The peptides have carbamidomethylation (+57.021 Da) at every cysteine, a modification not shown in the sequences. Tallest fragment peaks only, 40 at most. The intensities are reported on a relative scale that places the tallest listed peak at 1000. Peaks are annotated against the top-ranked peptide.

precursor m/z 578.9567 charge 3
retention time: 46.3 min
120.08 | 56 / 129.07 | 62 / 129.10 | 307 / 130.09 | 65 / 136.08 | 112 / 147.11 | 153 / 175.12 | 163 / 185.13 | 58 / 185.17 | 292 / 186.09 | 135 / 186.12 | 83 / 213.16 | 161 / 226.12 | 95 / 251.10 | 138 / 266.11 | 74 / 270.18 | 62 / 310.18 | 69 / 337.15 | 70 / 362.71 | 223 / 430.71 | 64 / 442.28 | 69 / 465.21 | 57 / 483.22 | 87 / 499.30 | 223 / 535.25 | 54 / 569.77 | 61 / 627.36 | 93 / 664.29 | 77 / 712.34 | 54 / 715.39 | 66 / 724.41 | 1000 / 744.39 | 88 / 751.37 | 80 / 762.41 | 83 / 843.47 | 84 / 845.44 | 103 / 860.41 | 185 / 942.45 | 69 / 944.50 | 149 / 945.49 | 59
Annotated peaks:
* 175.12 = y1
* 442.28 = y4
* 499.30 = y5
* 627.36 = y6
* 724.41 = y7
* 362.71 = y7^2
* 186.09 = b2
* 483.22 = b5
* 266.11 = b3-NH3
* 337.15 = b4-NH3
* 465.21 = b5-H2O
* 226.12 = int QP
Rank 1: QGPAETGGQGQPQGPGLR
Estimated probability: 0.90
Other candidates: none in contention
Calculated mass: 1733.8445 Da
Explained intensity: 44%
Bonds covered: 7 of 17
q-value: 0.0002
From protein: Protein SCO2 homolog, mitochondrial (SCO2, O43819)
Protein's organism: Homo sapiens
Neutral mass: 1733.848 Da
Order taken from the database: Q1-G2, P3-E5, T6-Q11, P15-L17

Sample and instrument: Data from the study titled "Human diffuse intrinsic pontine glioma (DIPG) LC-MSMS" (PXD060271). Material from Homo sapiens was analysed. Sample details: material: cells; extract: anti-Flag immunoprecipitation. enzyme=trypsin. Fragment spectra were generated by HCD and measured on Q Exactive HF.